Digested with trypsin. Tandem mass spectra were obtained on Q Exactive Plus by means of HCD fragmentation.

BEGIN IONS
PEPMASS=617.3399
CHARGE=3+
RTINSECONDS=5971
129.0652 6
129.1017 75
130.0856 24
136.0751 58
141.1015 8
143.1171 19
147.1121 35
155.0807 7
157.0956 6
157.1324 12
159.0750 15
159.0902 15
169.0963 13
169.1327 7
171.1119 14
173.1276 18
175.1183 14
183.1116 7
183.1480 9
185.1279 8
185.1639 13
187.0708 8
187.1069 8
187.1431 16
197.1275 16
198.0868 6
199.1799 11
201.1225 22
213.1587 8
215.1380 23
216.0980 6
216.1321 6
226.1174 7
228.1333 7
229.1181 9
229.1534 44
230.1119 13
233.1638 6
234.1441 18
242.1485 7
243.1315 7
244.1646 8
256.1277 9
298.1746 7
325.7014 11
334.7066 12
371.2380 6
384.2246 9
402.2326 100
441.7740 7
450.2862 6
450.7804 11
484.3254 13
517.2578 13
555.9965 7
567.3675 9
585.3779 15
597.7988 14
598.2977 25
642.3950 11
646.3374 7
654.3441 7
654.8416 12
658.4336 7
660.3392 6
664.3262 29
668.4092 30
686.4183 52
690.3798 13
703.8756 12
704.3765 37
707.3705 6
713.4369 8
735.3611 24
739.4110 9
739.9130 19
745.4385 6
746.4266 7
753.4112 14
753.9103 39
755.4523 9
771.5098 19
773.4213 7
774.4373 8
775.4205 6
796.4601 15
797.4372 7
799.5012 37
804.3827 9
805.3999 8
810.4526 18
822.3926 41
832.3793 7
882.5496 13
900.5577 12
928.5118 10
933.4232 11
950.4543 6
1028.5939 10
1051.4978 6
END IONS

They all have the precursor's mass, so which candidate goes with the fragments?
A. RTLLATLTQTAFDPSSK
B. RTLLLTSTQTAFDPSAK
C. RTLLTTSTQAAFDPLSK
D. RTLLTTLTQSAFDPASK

D, namely RTLLTTLTQSAFDPASK. Matches (b and y ions) = 5 for A, 8 for B, 7 for C and 18 for D.

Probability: 0.99
Annotated peaks: 129.1017 y1-H2O; 130.0856 y1-NH3; 147.1121 y1; 216.1321 y2-H2O; 234.1441 y2; 256.1277 int. PAS; 334.7066 b6-H2O(2+); 371.2380 b3; 384.2246 y4-H2O; 402.2326 y4; 441.7740 b8-H2O(2+); 450.7804 b8(2+); 484.3254 b4; 517.2578 y5; 567.3675 b5-H2O; 585.3779 b5; 664.3262 y6; 668.4092 b6-H2O; 686.4183 b6; 735.3611 y7; 771.5098 a7; 773.4213 b14(2+); 799.5012 b7; 804.3827 y8-H2O; 822.3926 y8; 882.5496 b8-H2O; 900.5577 b8; 933.4232 y9-NH3; 950.4543 y9; 1028.5939 b9; 1051.4978 y10